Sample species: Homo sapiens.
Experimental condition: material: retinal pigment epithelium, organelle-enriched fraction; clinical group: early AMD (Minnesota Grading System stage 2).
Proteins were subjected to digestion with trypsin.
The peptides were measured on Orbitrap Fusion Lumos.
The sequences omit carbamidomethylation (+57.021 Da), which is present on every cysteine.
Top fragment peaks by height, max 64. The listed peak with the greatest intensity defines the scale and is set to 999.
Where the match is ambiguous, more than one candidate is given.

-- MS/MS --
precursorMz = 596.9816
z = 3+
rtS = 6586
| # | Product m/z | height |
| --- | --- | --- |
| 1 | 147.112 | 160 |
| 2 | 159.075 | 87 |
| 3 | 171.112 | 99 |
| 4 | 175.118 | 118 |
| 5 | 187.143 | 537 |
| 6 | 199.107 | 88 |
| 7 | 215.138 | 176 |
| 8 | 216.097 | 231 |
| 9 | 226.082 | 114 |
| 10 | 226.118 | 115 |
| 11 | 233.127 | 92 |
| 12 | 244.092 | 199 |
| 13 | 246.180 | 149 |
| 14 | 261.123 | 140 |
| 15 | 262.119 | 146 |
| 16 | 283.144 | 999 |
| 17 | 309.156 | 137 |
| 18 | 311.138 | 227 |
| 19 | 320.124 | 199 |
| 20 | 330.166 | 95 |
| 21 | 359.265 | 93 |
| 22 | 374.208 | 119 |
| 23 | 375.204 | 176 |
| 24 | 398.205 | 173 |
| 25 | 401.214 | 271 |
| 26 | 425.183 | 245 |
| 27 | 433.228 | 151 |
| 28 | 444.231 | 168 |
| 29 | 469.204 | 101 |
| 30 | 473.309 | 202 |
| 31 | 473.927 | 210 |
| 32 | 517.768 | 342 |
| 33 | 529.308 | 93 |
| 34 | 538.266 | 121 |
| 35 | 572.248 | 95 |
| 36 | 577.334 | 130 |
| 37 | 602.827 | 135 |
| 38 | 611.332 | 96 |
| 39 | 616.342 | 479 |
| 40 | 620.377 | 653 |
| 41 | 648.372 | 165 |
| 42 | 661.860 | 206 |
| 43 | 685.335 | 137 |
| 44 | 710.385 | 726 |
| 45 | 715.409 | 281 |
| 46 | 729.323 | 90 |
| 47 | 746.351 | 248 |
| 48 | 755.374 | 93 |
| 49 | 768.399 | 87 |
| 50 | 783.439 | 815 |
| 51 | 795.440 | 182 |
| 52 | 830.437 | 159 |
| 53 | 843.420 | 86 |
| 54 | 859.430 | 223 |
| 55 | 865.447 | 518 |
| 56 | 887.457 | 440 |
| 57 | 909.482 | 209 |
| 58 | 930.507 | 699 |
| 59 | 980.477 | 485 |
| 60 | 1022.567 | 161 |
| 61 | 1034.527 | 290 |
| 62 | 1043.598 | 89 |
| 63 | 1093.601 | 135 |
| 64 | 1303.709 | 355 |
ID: NENKPYLFYFNIVK
Confidence: secure
Chemical formula: C87H125N19O22 | Monoisotopic mass: 1787.9247 Da | Error: -0.9 ppm | Bonds covered: 10 of 13 | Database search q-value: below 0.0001 | Protein match: Choline transporter-like protein 2 (SLC44A2, Q8IWA5)
Explained peaks: 147.11 = y1; 246.18 = y2; 359.27 = y3; 473.31 = y4; 620.38 = y5; 783.44 = y6; 930.51 = y7; 1043.60 = y8; 1303.71 = y10; 244.09 = b2; 746.35 = b6; 859.43 = b7; 226.08 = b2-H2O; 469.20 = b4-NH3; 283.14 = b5-H2O++; 729.32 = b6-NH3; 216.10 = a2; 374.21 = PYL internal; 375.20 = FNI internal; 425.18 = YFN internal; 538.27 = YFNI internal; 572.25 = FYFN internal